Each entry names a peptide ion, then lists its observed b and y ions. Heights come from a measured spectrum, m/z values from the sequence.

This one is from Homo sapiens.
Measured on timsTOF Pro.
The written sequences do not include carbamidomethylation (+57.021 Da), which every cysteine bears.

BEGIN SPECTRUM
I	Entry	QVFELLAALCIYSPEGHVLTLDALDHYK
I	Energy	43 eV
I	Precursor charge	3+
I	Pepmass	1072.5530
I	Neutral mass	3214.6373
375.203(922) [b3]
617.329(573) [b5]
730.413(356) [b6]
746.383(510) [y6]
801.451(664) [b7]
872.488(496) [b8]
897.955(845) [y16++]
979.486(726) [y17++]
985.572(349) [b9]
1116.044(545) [y19++]
1172.586(999) [y20++]
1208.104(531) [y21++]
1243.623(489) [y22++]
1300.165(580) [y23++]
1421.228(650) [y25++]
END SPECTRUM

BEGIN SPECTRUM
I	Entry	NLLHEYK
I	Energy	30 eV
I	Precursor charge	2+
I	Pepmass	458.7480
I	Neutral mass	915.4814
310.176(48) [y2]
341.218(507) [b3]
439.219(999) [y3]
478.277(100) [b4]
576.278(777) [y4]
607.320(550) [b5]
689.362(602) [y5]
802.446(196) [y6]
END SPECTRUM

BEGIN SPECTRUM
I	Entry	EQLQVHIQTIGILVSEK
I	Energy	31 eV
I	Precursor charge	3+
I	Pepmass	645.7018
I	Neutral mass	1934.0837
276.155(999) [y2]
363.187(565) [y3]
424.735(434) [b7++]
539.288(553) [b9++]
575.340(446) [y5]
718.927(743) [y13++]
745.445(535) [y7]
782.956(690) [y14++]
830.475(250) [b15++]
839.499(470) [y15++]
858.529(482) [y8]
959.577(452) [y9]
END SPECTRUM

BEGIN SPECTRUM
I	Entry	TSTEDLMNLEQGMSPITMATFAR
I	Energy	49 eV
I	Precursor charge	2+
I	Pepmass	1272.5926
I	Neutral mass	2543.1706
393.224(769) [y3]
565.309(869) [y5]
647.288(999) [b6]
696.350(200) [y6]
797.397(899) [y7]
1005.456(589) [b9]
1007.534(240) [y9]
1094.566(969) [y10]
1134.498(260) [b10]
1225.607(220) [y11]
1282.628(559) [y12]
END SPECTRUM

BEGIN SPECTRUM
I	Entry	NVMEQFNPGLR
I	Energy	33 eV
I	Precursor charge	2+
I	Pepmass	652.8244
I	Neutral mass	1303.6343
345.159(164) [b3]
442.277(999) [y4]
556.320(425) [y5]
602.260(173) [b5]
703.389(440) [y6]
831.447(450) [y7]
960.490(267) [y8]
1091.530(200) [y9]
END SPECTRUM

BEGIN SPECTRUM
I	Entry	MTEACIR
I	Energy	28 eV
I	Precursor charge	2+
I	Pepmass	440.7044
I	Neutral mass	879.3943
288.203(391) [y2]
448.234(323) [y3]
519.271(620) [y4]
648.313(999) [y5]
749.361(944) [y6]
END SPECTRUM

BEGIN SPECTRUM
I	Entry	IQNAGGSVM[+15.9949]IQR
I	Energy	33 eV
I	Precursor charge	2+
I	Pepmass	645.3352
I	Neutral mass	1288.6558
356.193(515) [b3]
416.262(679) [y3]
484.251(492) [b5]
563.297(581) [y4]
662.365(745) [y5]
749.397(827) [y6]
806.419(373) [y7]
863.440(432) [y8]
934.477(999) [y9]
1048.520(574) [y10]
END SPECTRUM

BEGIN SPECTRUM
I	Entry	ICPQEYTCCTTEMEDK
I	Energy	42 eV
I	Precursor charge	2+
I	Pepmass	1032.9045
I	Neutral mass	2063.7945
262.140(859) [y2]
522.223(305) [y4]
628.276(999) [b5]
651.265(726) [y5]
752.313(157) [y6]
892.387(685) [b7]
1052.418(710) [b8]
1173.422(429) [y9]
1274.470(182) [y10]
1313.496(702) [b10]
1437.533(603) [y11]
END SPECTRUM

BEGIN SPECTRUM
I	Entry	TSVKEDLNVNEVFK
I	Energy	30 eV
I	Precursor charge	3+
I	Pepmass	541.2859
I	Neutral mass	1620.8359
294.181(478) [y2]
393.250(535) [y3]
444.227(506) [b8++]
493.761(725) [b9++]
522.292(577) [y4]
545.293(563) [b5]
636.335(401) [y5]
660.320(415) [b6]
717.385(999) [y12++]
735.404(774) [y6]
773.404(281) [b7]
849.446(450) [y7]
887.447(661) [b8]
1077.557(457) [y9]
1206.600(352) [y10]
END SPECTRUM

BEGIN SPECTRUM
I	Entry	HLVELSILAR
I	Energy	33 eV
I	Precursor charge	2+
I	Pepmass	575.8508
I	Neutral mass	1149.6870
251.150(496) [b2]
359.240(606) [y3]
472.324(690) [y4]
479.261(509) [b4]
559.356(303) [y5]
672.440(361) [y6]
679.377(735) [b6]
801.483(354) [y7]
900.551(999) [y8]
1013.635(754) [y9]
END SPECTRUM